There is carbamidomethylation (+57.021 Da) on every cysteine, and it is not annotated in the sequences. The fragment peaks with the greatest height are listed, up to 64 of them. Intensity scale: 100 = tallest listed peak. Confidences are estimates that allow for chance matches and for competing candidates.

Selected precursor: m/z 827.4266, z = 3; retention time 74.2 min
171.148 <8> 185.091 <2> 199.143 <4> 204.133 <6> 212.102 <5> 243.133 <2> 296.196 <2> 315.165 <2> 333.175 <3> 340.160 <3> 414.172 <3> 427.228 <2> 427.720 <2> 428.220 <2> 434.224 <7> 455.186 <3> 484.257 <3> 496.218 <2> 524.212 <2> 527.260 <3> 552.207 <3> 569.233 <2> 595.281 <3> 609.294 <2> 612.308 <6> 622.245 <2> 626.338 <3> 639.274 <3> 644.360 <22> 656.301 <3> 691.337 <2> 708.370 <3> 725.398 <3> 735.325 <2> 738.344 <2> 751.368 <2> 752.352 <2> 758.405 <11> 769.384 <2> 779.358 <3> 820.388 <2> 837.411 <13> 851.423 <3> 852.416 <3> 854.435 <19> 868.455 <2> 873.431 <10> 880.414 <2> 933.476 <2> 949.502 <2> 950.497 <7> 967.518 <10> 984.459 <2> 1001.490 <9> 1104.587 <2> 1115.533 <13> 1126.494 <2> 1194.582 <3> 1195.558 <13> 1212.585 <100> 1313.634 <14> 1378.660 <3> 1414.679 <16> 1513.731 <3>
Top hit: VVNNGQLEIVTTPNQDNPLTEGK (medium) / VVNNGQLEIVTTPNQDNPITEGK (very low)
The sequence fits with Ile and with Leu.
Neutral mass: 2479.258 Da
Assignments, assuming the first:
* 204.13 = y2
* 333.18 = y3
* 434.22 = y4
* 644.36 = y6
* 758.41 = y7
* 873.43 = y8
* 1001.49 = y9
* 1115.53 = y10
* 1212.59 = y11
* 1313.63 = y12
* 1414.68 = y13
* 1513.73 = y14
* 199.14 = b2
* 427.23 = b4
* 484.26 = b5
* 612.31 = b6
* 725.40 = b7
* 854.44 = b8
* 967.52 = b9
* 315.17 = y3-H2O
* 428.22 = y8-H2O++
* 984.46 = y9-NH3
* 1194.58 = y11-H2O
* 1195.56 = y11-NH3
* 595.28 = b6-NH3
* 708.37 = b7-NH3
* 837.41 = b8-NH3
* 949.50 = b9-H2O
* 950.50 = b9-NH3
* 171.15 = a2
* 212.10 = internal PN
* 243.13 = internal LE
* 340.16 = internal PNQ
* 414.17 = internal NNGQ
* 455.19 = internal PNQD
* 569.23 = internal PNQDN

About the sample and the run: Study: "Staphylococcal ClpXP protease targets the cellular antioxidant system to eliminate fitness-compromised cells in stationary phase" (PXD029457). Material from Staphylococcus aureus was analysed. Enzyme: trypsin. Recorded on Orbitrap Fusion Lumos.